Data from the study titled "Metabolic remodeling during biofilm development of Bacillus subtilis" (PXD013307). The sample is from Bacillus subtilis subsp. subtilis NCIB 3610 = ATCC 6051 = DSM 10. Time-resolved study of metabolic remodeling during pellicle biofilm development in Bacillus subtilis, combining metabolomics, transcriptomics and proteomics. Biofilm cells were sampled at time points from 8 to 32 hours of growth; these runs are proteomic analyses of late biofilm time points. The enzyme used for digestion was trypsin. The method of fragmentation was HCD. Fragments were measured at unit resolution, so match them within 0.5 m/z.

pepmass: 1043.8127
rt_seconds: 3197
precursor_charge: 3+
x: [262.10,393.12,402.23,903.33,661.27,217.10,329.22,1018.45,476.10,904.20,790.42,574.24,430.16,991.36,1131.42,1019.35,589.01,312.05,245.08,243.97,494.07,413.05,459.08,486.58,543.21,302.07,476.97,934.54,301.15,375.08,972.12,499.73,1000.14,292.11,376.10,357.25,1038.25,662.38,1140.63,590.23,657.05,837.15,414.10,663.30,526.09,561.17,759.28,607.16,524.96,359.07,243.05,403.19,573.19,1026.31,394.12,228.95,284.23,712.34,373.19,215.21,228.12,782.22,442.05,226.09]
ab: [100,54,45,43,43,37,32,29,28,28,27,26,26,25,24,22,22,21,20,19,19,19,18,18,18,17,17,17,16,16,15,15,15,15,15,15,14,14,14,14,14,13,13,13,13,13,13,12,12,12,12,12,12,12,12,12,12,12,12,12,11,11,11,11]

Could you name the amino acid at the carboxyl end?
Arginine, R.

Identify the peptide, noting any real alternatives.
M(ox)NMTINEDALNWYKEELDLESGDQVR
Confidence in the match: fairly high, 95%
Not ruled out: MNM(ox)TINEDALNWYKEELDLESGDQVR, very low, 5%
Too few site-determining ions to place the modification firmly.

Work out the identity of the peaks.
262.10 b2; 393.12 b3; 402.23 y3; 903.33 y8; 661.27 y6; 1018.45 y9; 476.10 b4-H2O; 904.20 y8 iso1; 790.42 y7; 574.24 y5; 1131.42 b10-H2O or y10; 494.07 b4; 375.08 b3-H2O; 1000.14 b16++; 662.38 y6 iso1; 1140.63 y19++; 759.28 y13++; 607.16 b5; 403.19 y3 iso1; 394.12 b3 iso1

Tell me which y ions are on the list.
y3, y5, y6, y7, y8, y9, y13 and y19.

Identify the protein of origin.
Pyruvate dehydrogenase inhibitor (pdhI, Q45063), residues 1 to 26.